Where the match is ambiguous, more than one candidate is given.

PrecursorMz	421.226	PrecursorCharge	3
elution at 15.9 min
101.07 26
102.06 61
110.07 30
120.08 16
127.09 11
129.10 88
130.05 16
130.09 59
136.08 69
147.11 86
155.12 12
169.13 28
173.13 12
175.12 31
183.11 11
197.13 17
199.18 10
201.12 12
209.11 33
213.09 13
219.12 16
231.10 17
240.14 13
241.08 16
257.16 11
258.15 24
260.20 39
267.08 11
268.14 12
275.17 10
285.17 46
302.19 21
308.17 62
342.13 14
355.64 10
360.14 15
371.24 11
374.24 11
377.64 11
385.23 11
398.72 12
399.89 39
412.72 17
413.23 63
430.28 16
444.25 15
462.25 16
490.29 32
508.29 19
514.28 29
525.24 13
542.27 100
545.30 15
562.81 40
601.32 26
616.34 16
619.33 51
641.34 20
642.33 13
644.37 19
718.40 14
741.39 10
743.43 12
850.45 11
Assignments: 147.11 (y1) | 275.17 (y2) | 374.24 (y3) | 508.29 (y8^2+) | 129.10 (y1-H2O) | 130.09 (y1-NH3) | 257.16 (y2-H2O) | 258.15 (y2-NH3) | 183.11 (b2-CH4SO) | 219.12 (a2) | 399.89 (parent-CH4SO^3+) | 101.07 (imm(Q)) | 102.06 (imm(E))
Hits:
* M[+15.9949]VDREQLVQK [0.90]
Modified residues: oxidation on M1
Molecular formula: C52H92N16O18S
Explained intensity: 28%
Bonds covered: 4 of 9
Protein match: 14-3-3 protein gamma (YWHAG, P61981)
Location: 1-10
Species: Homo sapiens
Precursor neutral mass: 1260.656 Da
Stretches of unproven order: M1-V2, D3-L7

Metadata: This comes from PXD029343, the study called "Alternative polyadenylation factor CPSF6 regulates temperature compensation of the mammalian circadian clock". The sample derives from Homo sapiens. Sample conditions: strain: U-2 OS; material: cells. Enzyme used for proteolysis: trypsin. Spectra from Q Exactive HF, fragmentation method HCD.